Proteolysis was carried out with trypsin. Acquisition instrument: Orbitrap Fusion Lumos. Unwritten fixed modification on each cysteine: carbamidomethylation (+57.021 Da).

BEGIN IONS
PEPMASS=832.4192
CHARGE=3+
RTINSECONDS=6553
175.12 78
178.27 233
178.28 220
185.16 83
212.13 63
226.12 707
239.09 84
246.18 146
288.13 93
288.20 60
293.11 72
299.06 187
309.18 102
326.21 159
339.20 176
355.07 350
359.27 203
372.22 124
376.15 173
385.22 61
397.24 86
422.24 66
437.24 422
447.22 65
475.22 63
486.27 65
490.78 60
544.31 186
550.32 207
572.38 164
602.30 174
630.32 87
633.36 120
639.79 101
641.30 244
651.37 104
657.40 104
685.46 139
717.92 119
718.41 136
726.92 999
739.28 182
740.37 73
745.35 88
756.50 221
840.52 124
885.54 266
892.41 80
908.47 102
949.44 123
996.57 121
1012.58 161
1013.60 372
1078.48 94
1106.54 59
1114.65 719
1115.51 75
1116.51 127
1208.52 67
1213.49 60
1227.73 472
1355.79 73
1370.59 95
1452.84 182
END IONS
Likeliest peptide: [Acetyl]-LLQFIQNIIYEEGFDGSNPQK
Probability: 0.35
Runners-up: none found
Measured neutral mass: 2494.236 Da
Ion assignments: 372.22: y3, 486.27: y4, 630.32: y6, 745.35: y7, 892.41: y8, 949.44: y9, 475.22: y9²⁺, 1078.48: y10, 1370.59: y12, 397.24: b3, 544.31: b4, 657.40: b5, 1012.58: b8